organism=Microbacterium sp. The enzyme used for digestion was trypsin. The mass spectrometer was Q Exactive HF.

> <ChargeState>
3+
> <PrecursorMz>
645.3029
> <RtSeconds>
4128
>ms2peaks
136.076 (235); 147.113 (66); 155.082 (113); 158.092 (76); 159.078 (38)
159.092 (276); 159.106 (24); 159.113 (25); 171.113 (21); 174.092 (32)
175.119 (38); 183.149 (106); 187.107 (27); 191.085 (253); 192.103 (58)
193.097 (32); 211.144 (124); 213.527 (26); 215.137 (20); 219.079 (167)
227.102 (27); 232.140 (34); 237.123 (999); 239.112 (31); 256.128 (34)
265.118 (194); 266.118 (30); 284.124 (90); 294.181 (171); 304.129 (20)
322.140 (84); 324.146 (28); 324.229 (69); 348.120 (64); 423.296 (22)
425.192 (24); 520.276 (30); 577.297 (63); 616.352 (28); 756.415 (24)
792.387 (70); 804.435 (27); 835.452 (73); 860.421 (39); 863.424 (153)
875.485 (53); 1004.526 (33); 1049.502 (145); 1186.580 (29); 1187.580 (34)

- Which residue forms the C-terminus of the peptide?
  Lysine, symbol K.

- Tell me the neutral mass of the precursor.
  1932.887 Da [(m/z − 1.00728) × 3].

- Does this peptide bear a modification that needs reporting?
  Yes, record oxidation on M1.

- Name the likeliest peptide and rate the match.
  M(+15.99)AELWTHWASQGPEFK (99%)

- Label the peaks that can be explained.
  159.09 [imm(W)], 191.09 [a2], 294.18 [y2], 219.08 [b2], 863.42 [y8], 1049.50 [y9], 155.08 [b2-CH4SO], 284.12 [b3-CH4SO], 792.39 [y7], 147.11 [y1], 348.12 [b3], 577.30 [y5], 520.28 [y4], 425.19 [int(WTH)]

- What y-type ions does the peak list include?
  y1, y2, y4, y5, y7, y8 and y9.

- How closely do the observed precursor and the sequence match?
  Compared with the calculated m/z (645.3016), the error amounts to +2.1 ppm.

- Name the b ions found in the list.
  b2 and b3.